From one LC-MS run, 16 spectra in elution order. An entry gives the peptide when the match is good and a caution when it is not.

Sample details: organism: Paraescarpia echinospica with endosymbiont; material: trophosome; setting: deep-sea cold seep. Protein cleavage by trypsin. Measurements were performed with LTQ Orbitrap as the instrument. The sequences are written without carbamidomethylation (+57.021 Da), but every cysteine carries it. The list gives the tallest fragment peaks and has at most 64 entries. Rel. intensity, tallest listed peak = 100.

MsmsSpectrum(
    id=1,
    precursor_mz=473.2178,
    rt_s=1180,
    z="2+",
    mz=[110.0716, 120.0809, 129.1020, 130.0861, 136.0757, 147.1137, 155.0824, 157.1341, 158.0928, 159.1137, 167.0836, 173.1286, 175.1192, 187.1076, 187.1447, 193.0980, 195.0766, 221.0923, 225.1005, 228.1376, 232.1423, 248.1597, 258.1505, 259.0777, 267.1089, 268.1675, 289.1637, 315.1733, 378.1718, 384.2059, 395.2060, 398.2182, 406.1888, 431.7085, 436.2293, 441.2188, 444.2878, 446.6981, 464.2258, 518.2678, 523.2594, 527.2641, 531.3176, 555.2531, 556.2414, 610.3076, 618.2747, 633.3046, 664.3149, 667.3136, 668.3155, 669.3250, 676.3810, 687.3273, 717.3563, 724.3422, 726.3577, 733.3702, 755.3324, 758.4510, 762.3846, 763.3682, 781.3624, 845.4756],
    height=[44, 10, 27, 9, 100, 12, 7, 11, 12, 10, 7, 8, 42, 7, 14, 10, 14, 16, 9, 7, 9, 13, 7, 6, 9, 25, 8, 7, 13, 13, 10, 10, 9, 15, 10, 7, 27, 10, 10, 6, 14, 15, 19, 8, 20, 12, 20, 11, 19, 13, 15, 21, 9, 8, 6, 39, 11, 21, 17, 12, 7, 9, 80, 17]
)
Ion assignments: 175.1192 y1 | 232.1423 y2 | 289.1637 y3 | 436.2293 y4 | 523.2594 y5 | 667.3136 y7 | 724.3422 y8 | 781.3624 y9 | 221.0923 b2 | 158.0928 y1-17 | 193.0980 a2 | 120.0809 imm. F | 136.0757 imm. Y | 668.3155 y7 iso1
Candidates, best first:
#1 YGGGSSFGGR isolated at M+1 - 99%

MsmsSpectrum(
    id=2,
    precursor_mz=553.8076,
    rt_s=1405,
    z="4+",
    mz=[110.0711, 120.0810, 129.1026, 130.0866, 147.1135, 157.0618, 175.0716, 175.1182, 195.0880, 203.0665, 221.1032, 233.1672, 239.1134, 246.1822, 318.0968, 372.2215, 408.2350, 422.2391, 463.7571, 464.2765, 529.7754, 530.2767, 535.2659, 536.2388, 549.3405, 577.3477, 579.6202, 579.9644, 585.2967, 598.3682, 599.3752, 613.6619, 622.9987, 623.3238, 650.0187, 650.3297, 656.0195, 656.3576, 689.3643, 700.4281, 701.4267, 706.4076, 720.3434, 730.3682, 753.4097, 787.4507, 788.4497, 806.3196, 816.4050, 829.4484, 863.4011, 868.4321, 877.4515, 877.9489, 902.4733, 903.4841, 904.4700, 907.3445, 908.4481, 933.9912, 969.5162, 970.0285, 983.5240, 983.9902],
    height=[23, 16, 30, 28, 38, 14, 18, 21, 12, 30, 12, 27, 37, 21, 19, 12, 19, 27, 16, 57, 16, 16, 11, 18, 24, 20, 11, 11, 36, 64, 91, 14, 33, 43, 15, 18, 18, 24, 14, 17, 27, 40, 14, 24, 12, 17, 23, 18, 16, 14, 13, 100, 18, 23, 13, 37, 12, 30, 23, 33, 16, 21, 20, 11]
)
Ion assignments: 147.1135 y1 | 246.1822 y2 | 753.4097 y13^2 | 464.2765 b4 | 577.3477 b5 | 706.4076 b6 | 422.2391 b7^2 | 529.7754 b9^2 | 877.4515 b15^2 | 585.2967 b15^3 | 933.9912 b16^2 | 622.9987 b16^3 | 983.5240 b17^2 | 656.0195 b17^3 | 129.1026 y1-18 | 130.0866 y1-17 | 689.3643 b6-17 | 463.7571 b8-18^2 | 868.4321 b15-18^2 | 110.0711 imm. H | 530.2767 b9^2 iso1 | 656.3576 b17^3 iso1 | 877.9489 b15^2 iso1
Candidates, best first:
#1 RLGHIEHTNPTDRPELVVK isolated at M+1 - 99%

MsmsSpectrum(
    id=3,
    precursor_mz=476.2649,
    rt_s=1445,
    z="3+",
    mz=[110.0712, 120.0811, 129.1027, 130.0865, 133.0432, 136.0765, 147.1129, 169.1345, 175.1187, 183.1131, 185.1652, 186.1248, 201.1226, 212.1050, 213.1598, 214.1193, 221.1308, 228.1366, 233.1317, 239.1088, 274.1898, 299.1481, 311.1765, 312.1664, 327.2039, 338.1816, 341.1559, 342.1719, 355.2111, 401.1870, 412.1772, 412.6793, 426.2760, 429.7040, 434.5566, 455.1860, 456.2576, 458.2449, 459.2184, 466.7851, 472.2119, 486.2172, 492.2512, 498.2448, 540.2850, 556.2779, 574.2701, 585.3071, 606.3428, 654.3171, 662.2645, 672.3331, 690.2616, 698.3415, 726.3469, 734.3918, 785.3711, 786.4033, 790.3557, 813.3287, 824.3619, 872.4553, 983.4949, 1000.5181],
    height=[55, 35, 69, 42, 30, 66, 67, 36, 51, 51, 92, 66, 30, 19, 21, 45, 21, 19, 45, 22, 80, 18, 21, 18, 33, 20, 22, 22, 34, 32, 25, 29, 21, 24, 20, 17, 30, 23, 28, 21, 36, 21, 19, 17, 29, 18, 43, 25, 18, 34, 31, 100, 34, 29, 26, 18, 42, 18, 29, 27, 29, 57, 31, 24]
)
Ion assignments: 147.1129 y1 | 355.2111 y3 | 456.2576 y4 | 585.3071 y5 | 672.3331 y6 | 872.4553 y8 | 1000.5181 y9 | 213.1598 b2 | 327.2039 b3 | 426.2760 b4 | 129.1027 y1-18 | 130.0865 y1-17 | 201.1226 y2-17 | 338.1816 y3-17 | 654.3171 y6-18 | 983.4949 y9-17 | 492.2512 y9-17^2 | 185.1652 a2 | 110.0712 imm. H
Candidates, best first:
#1 IVNVQSISETHAK isolated at M+1 - 99%

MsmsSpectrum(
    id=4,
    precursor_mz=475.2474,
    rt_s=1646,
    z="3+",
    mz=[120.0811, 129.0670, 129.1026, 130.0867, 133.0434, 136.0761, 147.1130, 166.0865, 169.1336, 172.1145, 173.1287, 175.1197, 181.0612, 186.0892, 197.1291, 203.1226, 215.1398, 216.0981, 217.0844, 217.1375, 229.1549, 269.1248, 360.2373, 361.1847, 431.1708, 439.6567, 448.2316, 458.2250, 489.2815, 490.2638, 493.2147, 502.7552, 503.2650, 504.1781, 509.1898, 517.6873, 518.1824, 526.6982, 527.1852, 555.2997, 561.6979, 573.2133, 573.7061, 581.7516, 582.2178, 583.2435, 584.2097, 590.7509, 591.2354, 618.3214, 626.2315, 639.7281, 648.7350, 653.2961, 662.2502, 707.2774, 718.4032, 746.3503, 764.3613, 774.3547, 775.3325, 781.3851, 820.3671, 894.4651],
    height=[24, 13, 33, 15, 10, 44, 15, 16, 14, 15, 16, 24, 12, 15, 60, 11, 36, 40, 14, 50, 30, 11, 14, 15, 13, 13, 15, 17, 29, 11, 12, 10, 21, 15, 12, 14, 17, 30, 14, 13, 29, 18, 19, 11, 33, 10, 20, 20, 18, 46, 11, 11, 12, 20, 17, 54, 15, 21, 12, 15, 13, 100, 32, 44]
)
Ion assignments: 147.1130 y1 | 360.2373 y3 | 489.2815 y4 | 618.3214 y5 | 781.3851 y6 | 894.4651 y7 | 129.1026 y1-18 | 130.0867 y1-17 | 764.3613 y6-17 | 502.7552 y8-18^2 | 215.1398 a2 | 136.0761 imm. Y
Candidates, best first:
#1 ELASQIYEEGRK isolated at M+1 - 99%

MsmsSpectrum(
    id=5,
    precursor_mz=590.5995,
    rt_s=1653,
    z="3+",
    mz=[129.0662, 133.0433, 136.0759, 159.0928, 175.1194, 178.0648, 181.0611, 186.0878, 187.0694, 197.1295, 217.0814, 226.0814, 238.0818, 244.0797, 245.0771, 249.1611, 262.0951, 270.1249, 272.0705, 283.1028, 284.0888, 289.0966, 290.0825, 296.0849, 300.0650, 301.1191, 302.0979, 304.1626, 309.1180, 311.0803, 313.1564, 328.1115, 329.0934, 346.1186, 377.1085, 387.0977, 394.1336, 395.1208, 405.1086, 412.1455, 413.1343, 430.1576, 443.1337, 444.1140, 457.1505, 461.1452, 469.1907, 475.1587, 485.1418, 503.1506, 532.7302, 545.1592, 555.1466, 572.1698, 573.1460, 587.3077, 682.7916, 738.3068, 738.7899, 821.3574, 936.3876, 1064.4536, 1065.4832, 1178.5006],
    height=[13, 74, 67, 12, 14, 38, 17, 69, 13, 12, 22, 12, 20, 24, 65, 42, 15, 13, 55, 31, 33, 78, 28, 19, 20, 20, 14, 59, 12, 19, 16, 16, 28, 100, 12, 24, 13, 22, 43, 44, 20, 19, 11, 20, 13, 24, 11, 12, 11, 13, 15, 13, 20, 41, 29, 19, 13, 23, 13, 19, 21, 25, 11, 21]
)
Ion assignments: 175.1194 y1 | 304.1626 y2 | 821.3574 y6 | 936.3876 y7 | 1064.4536 y9 | 532.7302 y9^2 | 1178.5006 y10 | 682.7916 y11^2 | 738.3068 y12-17^2 | 249.1611 a2 | 133.0433 imm. C(cam) | 136.0759 imm. Y | 159.0928 imm. W
Candidates, best first:
#1 LYQWNGADCNKDER isolated at M+1 - 99%

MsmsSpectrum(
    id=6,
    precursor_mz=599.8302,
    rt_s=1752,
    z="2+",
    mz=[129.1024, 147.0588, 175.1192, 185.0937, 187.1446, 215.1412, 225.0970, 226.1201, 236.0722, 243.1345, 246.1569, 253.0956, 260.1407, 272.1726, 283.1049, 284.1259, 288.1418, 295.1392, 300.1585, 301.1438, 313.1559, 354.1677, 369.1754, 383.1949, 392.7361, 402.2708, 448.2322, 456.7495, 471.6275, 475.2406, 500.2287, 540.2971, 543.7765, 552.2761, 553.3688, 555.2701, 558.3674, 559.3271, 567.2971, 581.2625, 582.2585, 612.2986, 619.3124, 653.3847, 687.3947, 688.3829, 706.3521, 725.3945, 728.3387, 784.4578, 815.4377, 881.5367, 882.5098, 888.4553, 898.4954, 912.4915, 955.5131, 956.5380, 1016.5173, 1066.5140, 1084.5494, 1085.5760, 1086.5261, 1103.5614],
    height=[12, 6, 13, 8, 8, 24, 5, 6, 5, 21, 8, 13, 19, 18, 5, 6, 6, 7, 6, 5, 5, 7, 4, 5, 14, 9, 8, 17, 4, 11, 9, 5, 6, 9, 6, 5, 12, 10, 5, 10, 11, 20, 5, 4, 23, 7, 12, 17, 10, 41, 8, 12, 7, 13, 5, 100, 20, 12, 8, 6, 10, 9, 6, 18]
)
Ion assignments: 402.2708 y4 | 558.3674 y6 | 687.3947 y7 | 784.4578 y8 | 392.7361 y8^2 | 898.4954 y9 | 955.5131 y10 | 1084.5494 y11 | 243.1345 b2 | 300.1585 b3 | 129.1024 y1-18 | 215.1412 a2 | 284.1259 int. PEG | 383.1949 int. PEGV
Candidates, best first:
#1 IEGNPEGVALAK isolated at M+1 - 99%

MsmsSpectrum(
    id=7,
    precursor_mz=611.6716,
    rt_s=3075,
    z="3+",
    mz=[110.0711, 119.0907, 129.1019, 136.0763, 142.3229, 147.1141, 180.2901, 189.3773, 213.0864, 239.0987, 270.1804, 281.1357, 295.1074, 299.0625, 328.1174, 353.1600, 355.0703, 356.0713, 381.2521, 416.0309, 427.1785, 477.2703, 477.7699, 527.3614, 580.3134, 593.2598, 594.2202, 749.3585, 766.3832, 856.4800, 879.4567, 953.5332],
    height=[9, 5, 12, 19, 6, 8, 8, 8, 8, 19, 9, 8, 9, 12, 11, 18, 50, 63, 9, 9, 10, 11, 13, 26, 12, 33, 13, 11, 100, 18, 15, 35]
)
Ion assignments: 147.1141 y1 | 527.3614 y5 | 856.4800 y8 | 953.5332 y9 | 477.2703 y9^2 | 580.3134 b6 | 766.3832 b8 | 879.4567 b9 | 129.1019 y1-18 | 749.3585 b8-17 | 328.1174 int. PDD | 381.2521 int. VPLA | 477.7699 y9^2 iso1
Candidates, best first:
#1 RPGTPAADLPDDVPLAVK isolated at M+1 - 90%

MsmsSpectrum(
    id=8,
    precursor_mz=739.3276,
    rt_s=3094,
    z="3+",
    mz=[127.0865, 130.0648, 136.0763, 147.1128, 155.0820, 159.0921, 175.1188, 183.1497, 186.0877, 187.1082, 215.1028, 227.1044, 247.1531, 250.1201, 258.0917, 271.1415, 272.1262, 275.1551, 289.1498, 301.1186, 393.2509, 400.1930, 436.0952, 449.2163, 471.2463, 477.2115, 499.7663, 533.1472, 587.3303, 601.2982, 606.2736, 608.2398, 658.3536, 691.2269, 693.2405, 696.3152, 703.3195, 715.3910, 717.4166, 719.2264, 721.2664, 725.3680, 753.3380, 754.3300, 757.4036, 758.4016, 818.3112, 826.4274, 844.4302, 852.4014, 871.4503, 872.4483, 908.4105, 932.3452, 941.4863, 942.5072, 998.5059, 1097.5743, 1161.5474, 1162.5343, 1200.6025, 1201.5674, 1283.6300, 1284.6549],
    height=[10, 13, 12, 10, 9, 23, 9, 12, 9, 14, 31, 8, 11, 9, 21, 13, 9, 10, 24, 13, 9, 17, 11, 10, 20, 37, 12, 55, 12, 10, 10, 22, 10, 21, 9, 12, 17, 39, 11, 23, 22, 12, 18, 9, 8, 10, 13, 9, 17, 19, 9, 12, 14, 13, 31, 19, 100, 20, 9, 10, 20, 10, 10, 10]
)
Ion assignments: 147.1128 y1 | 393.2509 y3 | 587.3303 y5 | 715.3910 y7 | 844.4302 y8 | 941.4863 y9 | 471.2463 y9^2 | 998.5059 y10 | 1097.5743 y11 | 908.4105 y16^2 | 215.1028 b2 | 272.1262 b3 | 826.4274 y8-18 | 187.1082 a2 | 186.0877 int. GAG | 436.0952 int. CCD | 533.1472 int. PCCD | 719.2264 int. PCCDW | 159.0921 imm. W
Candidates, best first:
#1 VDGQPCCDWVGPEGAGHFVK isolated at M+1 - 75%
#2 VDGQ(+0.98)PCCDWVGPEGAGHFVK - 20%
A deamidated peptide is hard to tell from a heavier isotope of the unmodified one.

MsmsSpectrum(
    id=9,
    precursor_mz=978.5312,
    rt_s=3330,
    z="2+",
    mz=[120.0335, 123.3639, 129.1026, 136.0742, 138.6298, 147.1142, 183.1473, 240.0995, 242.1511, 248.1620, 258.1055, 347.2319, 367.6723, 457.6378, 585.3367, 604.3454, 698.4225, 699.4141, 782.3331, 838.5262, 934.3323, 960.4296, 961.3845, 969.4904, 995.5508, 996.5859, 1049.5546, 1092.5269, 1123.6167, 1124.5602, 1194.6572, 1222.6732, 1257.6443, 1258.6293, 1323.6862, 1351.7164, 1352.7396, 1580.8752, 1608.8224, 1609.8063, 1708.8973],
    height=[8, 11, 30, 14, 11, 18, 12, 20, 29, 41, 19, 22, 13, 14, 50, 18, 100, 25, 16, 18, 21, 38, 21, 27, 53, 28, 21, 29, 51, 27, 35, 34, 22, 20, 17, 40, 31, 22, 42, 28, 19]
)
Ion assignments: 147.1142 y1 | 248.1620 y2 | 347.2319 y3 | 1257.6443 y11 | 585.3367 b5 | 698.4225 b6 | 995.5508 b9 | 1123.6167 b10 | 1222.6732 b11 | 1351.7164 b12 | 1608.8224 b14 | 129.1026 y1-18
Candidates, best first:
#1 RVTVELPAEQVEQEVTK isolated at M+1 - 99%

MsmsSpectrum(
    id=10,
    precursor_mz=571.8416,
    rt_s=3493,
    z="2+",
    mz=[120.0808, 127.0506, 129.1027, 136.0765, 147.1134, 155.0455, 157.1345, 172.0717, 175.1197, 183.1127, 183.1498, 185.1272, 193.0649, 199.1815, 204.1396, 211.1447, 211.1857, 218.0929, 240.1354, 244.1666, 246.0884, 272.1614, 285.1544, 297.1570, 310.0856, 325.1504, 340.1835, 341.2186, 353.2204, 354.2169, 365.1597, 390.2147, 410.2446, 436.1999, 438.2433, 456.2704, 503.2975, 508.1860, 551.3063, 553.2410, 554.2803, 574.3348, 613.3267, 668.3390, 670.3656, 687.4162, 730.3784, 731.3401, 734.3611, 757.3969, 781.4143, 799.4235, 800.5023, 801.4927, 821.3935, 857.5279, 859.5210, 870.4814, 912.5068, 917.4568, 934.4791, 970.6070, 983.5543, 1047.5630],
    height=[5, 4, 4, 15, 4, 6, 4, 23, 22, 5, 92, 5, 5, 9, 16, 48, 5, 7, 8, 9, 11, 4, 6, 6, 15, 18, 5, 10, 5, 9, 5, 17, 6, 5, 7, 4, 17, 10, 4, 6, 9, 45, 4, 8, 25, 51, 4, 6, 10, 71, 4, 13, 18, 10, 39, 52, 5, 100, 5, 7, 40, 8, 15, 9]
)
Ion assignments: 175.1197 y1 | 390.2147 y3 | 503.2975 y4 | 574.3348 y5 | 687.4162 y6 | 800.5023 y7 | 857.5279 y8 | 970.6070 y9 | 172.0717 b2 | 285.1544 b3 | 155.0455 b2-17 | 325.1504 b4-17 | 438.2433 b5-17 | 272.1614 int. ALS
Candidates, best first:
#1 GNLGLLALSQR isolated at M+1 - 99%

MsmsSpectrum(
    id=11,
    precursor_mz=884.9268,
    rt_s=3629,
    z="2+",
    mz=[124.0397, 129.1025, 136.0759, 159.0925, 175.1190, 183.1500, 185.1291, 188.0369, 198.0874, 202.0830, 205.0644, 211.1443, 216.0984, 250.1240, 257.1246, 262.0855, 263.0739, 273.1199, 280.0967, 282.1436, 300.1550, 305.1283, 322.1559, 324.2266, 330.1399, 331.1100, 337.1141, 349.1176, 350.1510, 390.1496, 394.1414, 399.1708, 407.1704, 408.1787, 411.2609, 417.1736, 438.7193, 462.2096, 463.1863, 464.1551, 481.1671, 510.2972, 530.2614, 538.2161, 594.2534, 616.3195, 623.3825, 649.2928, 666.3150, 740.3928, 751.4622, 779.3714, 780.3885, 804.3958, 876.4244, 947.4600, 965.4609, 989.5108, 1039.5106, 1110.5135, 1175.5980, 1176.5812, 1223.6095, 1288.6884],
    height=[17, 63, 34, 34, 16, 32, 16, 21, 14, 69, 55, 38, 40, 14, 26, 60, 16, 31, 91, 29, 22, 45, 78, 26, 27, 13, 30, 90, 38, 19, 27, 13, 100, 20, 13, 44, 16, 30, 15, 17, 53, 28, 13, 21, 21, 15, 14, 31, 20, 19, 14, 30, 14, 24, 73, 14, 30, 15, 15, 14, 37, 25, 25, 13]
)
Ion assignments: 280.0967 y2 | 337.1141 y3 | 394.1414 y4 | 481.1671 y5 | 594.2534 y6 | 804.3958 y8 | 616.3195 y12^2 | 350.1510 b2 | 407.1704 b3 | 538.2161 b4 | 666.3150 b5 | 965.4609 b8 | 1175.5980 b10 | 1288.6884 b11 | 216.0984 y2-64 | 262.0855 y2-18 | 263.0739 y2-17 | 273.1199 y3-64 | 330.1399 y4-64 | 417.1736 y5-64 | 530.2614 y6-64 | 740.3928 y8-64 | 649.2928 b5-17 | 947.4600 b8-18 | 322.1559 a2 | 876.4244 prec-17^2 | 183.1500 int. PI-28 | 202.0830 int. SGG | 205.0644 int. GM(+15.99) | 211.1443 int. PI | 282.1436 int. PTT-18 | 300.1550 int. PTT | 324.2266 int. PII | 349.1176 int. SGGM(+15.99) | 411.2609 int. PIIS | 510.2972 int. PTTPI | 623.3825 int. PTTPII | 136.0759 imm. Y | 159.0925 imm. W
Candidates, best first:
#1 WYGMKPTTPIISGGM(+15.99)N - 99%

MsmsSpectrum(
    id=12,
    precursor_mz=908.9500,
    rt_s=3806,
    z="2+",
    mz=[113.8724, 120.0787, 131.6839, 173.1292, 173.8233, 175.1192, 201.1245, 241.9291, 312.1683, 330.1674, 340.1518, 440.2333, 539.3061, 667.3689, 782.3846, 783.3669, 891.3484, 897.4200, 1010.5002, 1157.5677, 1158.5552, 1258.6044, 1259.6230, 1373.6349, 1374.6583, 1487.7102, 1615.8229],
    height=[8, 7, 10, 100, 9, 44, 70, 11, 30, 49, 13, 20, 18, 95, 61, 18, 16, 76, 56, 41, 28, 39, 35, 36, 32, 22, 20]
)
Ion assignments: 175.1192 y1 | 440.2333 y3 | 539.3061 y4 | 667.3689 y6 | 782.3846 y7 | 897.4200 y8 | 1010.5002 y9 | 1157.5677 y10 | 1258.6044 y11 | 1373.6349 y12 | 201.1245 b2 | 330.1674 b3 | 1487.7102 b14-17 | 173.1292 a2 | 120.0787 imm. F
Candidates, best first:
#1 TVELDTFLDDGAVQHR isolated at M+1 - 99%

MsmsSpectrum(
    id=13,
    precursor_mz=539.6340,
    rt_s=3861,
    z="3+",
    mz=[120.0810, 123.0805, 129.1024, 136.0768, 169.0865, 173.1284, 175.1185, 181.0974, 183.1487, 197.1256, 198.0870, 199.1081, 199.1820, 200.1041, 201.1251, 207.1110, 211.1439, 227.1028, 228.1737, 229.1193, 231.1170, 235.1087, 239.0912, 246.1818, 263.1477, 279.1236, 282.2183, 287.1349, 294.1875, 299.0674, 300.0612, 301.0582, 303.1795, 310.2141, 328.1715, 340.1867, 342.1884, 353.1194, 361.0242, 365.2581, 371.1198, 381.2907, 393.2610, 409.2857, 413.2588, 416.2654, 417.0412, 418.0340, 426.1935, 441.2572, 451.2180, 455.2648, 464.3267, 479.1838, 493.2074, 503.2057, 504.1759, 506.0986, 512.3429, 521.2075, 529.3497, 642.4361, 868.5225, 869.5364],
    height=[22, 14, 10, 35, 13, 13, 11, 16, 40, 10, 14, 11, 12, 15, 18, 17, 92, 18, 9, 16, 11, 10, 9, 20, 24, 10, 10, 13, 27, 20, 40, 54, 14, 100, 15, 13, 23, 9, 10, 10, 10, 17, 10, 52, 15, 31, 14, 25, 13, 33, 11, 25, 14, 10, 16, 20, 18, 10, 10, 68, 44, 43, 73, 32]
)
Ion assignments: 175.1185 y1 | 303.1795 y3 | 416.2654 y4 | 529.3497 y5 | 642.4361 y6 | 868.5225 y8 | 200.1041 b2 | 287.1349 b3 | 136.0768 imm. Y
Candidates, best first:
#1 AQSIGYQPEIILAGR isolated at M+1 - 99%

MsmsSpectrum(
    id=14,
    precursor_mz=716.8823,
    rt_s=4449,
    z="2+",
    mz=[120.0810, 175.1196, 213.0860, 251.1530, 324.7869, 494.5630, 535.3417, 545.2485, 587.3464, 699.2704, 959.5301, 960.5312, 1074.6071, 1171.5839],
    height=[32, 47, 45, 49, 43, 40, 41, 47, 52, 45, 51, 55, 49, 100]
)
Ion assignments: 175.1196 y1 | 587.3464 y5 | 959.5301 y9 | 1171.5839 y11 | 213.0860 int. PD | 120.0810 imm. F | 960.5312 y9 iso1
Candidates, best first:
#1 FLPDSAVDGILER isolated at M+1 - 85%

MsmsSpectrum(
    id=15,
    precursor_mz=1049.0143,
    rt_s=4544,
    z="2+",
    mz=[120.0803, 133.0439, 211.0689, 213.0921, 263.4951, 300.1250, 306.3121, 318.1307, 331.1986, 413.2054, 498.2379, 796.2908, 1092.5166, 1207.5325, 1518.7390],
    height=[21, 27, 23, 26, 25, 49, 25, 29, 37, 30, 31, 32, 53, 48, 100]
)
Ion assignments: 331.1986 y3 | 1092.5166 y9 | 1207.5325 y10 | 1518.7390 y13 | 413.2054 b4-18 | 318.1307 int. SET | 120.0803 imm. F | 133.0439 imm. C(cam)
Candidates, best first:
#1 LSETFPTLDCSQCILSPK isolated at M+1 - 60%

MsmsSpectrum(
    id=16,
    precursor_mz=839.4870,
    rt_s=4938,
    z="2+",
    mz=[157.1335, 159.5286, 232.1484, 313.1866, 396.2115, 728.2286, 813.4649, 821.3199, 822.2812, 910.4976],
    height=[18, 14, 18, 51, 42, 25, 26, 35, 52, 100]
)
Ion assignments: 910.4976 y9 | 313.1866 b3 | 157.1335 a2
Candidates, best first:
#1 ALQILDLPPGVDNAIK isolated at M+1 - 60%